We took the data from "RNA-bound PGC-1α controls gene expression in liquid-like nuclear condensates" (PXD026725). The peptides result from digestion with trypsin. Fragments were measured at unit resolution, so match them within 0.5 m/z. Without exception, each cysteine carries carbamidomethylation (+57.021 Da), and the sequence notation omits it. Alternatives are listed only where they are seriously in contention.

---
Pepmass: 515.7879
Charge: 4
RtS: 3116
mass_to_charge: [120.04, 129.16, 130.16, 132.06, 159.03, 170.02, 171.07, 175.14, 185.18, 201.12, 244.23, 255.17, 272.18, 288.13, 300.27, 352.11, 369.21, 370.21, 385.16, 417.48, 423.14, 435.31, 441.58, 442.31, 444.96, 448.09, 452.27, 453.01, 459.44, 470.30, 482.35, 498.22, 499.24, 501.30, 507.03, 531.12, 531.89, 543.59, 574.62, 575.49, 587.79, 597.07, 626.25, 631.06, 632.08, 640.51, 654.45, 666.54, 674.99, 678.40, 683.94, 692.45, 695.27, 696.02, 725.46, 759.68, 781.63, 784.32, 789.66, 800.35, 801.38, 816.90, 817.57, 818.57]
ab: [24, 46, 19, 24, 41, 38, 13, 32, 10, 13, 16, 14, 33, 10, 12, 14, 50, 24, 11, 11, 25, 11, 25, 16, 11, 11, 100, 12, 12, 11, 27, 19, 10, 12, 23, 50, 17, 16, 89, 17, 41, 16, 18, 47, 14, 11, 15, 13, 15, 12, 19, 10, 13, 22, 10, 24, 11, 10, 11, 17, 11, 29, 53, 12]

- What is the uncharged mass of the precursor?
  Applying (m/z − 1.00728) × 4 yields 2059.122 Da.

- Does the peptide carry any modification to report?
  None to report.

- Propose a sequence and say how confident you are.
  WLKDQELSPREPVLPPR
Match probability: 99%
Runners-up: -

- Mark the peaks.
  159.03 (imm(W)), 175.14 (y1), 255.17 (y2-NH3), 272.18 (y2 or a2), 300.27 (b2), 369.21 (y3), 482.35 (y4 or y8(2+)), 531.12 (y9(2+)), 574.62 (y10(2+)), 587.79 (y15(3+)), 631.06 (y11(2+)), 678.40 (y6), 759.68 (y13(2+)), 800.35 (b6), 801.38 (b6+i), 816.90 (y14(2+))

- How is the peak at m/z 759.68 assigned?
  m/z: 759.68 | Ion: y13(2+) | Description: the last 13 residues (QELSPREPVLPPR), charge 2+

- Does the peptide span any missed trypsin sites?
  The missed-cleavage count is 2, with no cut after K3 and R10.